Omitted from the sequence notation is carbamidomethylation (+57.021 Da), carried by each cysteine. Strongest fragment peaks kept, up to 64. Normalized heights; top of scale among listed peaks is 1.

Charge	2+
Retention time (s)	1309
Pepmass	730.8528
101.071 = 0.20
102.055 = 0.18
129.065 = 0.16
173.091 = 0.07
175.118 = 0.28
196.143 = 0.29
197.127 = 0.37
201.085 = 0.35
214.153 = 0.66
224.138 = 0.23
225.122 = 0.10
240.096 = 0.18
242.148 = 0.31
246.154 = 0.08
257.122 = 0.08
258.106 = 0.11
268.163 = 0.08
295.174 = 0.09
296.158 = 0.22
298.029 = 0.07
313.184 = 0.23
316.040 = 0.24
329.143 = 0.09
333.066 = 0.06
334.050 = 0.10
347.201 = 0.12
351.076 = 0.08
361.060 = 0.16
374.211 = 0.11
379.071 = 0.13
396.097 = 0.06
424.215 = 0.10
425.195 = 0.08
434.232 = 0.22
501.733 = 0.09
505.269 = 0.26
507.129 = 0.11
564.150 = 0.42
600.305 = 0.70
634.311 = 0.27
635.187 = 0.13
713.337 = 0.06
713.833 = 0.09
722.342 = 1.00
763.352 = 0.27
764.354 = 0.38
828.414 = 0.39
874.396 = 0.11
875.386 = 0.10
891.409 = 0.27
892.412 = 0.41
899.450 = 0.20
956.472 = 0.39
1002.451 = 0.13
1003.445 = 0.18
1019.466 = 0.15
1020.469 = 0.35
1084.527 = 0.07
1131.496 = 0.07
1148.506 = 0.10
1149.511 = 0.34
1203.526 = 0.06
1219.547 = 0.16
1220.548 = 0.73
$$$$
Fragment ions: 175.118 y1 +R, 246.154 y2 +A, 347.201 y3 +T, 434.232 y4 +S, 505.269 y5 +A, 634.311 y6 +E, 763.352 y7 +E, 891.409 y8 +Q, 1019.466 y9 +Q, 1148.506 y10 +E, 1219.547 y11 +A, 242.148 b2 +QL, 313.184 b3 +A, 224.138 b2-H2O, 225.122 b2-NH3, 295.174 b3-H2O, 296.158 b3-NH3, 424.215 b4-H2O, 425.195 b4-NH3, 101.071 a1, 214.153 a2, 173.091 int TA, 201.085 int AE, 240.096 int EQ-H2O, 257.122 int QQ, 258.106 int EQ, 329.143 int AEQ, 102.055 immonium E
Rank 1: QLAEQQEEASTAR (prob. 0.99)
Formula: C58H97N19O25 | Monoisotopic mass: 1459.6903 Da | Mass error: +0.5 ppm | Backbone bonds with an ion: 11 of 12 | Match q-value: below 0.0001 | Protein's organism: Sparus aurata | Precursor neutral mass: 1459.691 Da | Stretches of unproven order: Q1-L2

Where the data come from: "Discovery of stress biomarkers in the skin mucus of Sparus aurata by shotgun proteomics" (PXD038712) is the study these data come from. Source organism: Sparus aurata. Experimental condition: material: skin mucus; treatment: hypoxia. Protease used: trypsin. The peptides were measured on Q Exactive.